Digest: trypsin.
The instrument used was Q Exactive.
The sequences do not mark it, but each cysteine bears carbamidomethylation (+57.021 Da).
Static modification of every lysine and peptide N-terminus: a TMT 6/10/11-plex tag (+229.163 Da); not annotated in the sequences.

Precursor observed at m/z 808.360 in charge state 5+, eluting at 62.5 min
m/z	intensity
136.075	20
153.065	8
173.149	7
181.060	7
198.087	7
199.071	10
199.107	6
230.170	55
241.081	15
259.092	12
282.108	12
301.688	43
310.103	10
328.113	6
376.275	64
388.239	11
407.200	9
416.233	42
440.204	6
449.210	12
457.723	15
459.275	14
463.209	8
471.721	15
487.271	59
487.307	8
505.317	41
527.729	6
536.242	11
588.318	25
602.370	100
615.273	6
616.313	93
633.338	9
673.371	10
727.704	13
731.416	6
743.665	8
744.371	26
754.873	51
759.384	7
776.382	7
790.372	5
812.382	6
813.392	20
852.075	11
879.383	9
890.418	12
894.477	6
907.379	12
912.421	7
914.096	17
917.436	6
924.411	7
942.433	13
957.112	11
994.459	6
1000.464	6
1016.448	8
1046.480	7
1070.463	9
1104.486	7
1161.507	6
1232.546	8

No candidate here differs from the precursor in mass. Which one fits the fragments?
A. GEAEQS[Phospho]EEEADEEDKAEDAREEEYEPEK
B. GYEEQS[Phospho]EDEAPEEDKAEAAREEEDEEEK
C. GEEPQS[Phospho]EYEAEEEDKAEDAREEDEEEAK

The answer is A, GEAEQS[Phospho]EEEADEEDKAEDAREEEYEPEK. The b and y ions that match come to 18 for A, 2 for B and 2 for C.

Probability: 99%
Annotated peaks:
136.075 → imm. Y
230.170 → cleaved tag
241.081 → int. EE-H2O
259.092 → int. EE
301.688 → y3 2+
376.275 → y1
388.239 → a2
416.233 → b2
459.275 → a3
487.271 → b3
487.307 → y2-H2O
505.317 → y2
588.318 → a4
602.370 → y3
616.313 → b4
673.371 → int. EDKA
727.704 → y14 3+
731.416 → y4
744.371 → b5
754.873 → y10 2+
812.382 → y11 2+
813.392 → b6-H3PO4
852.075 → y17 3+
890.418 → y18 3+
894.477 → y5
912.421 → y13 2+
914.096 → y19 3+
942.433 → b7-H3PO4
957.112 → y20 3+